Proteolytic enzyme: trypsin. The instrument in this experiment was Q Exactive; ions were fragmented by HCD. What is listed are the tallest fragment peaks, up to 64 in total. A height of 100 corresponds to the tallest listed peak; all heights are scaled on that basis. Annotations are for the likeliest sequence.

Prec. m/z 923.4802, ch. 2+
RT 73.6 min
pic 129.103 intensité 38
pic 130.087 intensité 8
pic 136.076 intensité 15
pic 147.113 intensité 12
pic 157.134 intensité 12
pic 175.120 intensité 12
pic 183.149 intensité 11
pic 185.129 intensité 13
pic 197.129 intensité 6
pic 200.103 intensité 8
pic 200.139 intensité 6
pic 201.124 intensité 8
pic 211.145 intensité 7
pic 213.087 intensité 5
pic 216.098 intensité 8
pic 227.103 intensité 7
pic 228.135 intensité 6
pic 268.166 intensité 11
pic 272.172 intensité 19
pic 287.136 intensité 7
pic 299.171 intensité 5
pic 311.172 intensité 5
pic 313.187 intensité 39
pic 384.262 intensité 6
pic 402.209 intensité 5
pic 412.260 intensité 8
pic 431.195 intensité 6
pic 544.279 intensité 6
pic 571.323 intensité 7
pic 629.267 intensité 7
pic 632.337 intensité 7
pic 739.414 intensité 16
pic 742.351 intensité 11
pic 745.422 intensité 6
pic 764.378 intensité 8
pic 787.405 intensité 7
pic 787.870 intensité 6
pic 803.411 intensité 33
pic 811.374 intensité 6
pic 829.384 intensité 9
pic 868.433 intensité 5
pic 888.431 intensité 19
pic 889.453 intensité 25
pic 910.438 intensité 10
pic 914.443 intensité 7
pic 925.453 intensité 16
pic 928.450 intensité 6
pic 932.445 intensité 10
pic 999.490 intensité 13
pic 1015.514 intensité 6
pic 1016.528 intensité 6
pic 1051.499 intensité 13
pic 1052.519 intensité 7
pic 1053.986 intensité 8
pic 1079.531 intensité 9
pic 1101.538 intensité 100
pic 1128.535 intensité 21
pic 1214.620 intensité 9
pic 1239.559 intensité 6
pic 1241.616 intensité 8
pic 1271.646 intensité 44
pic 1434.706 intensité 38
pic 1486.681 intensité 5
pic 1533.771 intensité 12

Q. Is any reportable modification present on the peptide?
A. Yes; carbamidomethylation on C14.

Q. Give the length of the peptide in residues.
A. 16 amino acid residues.

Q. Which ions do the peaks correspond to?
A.
Imm-Y	136.076
a2	157.134
y1	175.120
int LP-CO	183.149
b2	185.129
int AQ	200.103
int QV-CO	200.139
int LP	211.145
int PD	213.087
int QV	228.135
int GLP	268.166
int AQV	299.171
b3	313.187
a4	384.262
b4	412.260
b6	632.337
b7	745.422
y7	889.453
y9	1101.538
y10	1214.620
y11	1271.646
y12	1434.706
y13	1533.771

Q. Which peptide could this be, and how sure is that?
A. LAQVYGLPDLQEAC(+57.02)LR, probability 0.99
Likely interfering peptide: AYHEQLSVAEITNAC(+57.02)FEPANQM(+15.99)VK (3+), giving y1 147.113, b5 629.267, b6 742.351, y7 803.411, b7 829.384, b8 928.450, y8 932.445, b9 999.490, b10 1128.535, y10 1239.559, b11 1241.616